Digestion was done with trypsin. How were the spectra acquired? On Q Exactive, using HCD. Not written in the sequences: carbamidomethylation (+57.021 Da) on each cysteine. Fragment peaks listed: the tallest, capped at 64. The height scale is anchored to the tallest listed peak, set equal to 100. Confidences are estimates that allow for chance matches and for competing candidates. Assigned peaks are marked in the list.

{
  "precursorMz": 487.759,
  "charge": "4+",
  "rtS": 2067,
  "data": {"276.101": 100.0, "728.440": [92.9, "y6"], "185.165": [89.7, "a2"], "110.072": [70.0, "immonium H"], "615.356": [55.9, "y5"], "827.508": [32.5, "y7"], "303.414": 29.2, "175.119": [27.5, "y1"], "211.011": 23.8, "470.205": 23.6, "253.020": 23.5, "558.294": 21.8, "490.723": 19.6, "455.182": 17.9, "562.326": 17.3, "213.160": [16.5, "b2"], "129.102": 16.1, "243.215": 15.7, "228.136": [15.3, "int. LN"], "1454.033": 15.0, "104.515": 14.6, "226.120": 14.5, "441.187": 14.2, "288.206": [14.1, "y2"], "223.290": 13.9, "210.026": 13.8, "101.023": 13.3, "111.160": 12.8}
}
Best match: LVM(ox)NNHTGTHVLNNVLR
Match confidence: 90%
Mods: oxidation on M3
Monoisotopic mass: 1947.0109 Da
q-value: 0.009